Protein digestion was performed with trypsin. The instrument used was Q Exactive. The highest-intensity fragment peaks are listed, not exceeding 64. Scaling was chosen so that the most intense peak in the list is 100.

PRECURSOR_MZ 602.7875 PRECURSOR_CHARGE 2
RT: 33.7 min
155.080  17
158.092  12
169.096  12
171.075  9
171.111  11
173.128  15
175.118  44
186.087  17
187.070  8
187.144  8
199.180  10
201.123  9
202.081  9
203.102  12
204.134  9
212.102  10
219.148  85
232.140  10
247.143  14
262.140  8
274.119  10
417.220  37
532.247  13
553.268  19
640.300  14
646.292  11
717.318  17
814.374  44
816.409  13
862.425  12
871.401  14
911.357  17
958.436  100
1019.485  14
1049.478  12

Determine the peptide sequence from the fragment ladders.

The precursor appears at m/z 602.7875 with charge 2+; its neutral mass is 1203.560 Da.

y ladder, read from the C-terminal end, beginning with water plus a proton (19.018):
y1 175.118: +156.100 = R
y2 232.140: +57.022 = G
y4 417.220: +185.080 = a gap that may be A + N, or G + Q (this step gives no order)
y5 532.247: +115.027 = D
y6 646.292: +114.045 = N
y7 717.318: +71.026 = A
y8 814.374: +97.056 = P
y9 871.401: +57.027 = G
y10 958.436: +87.035 = S
Mass difference, last y ion to MH+: 246.13 = a gap that may be F + V (this step gives no order)

Combined: [246.13]SGPAND[185.080]GR. These steps give only the mass of each gap.

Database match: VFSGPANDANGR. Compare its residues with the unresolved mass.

VF accounts for the 246.13 gap (calc. 246.137).
AN accounts for the 185.080 gap (calc. 185.080).
Calculated mass 1203.563 Da; observed 1203.560 Da.

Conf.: very high, 99%
Peaks accounted for: 155.08 = int GP, 158.09 = y(1)-NH3, 169.10 = int PA, 175.12 = y(1), 186.09 = int AN, 187.07 = int DA, 219.15 = a(2), 232.14 = y(2), 247.14 = b(2), 417.22 = y(4), 532.25 = y(5), 646.29 = y(6), 717.32 = y(7), 814.37 = y(8), 871.40 = y(9), 958.44 = y(10)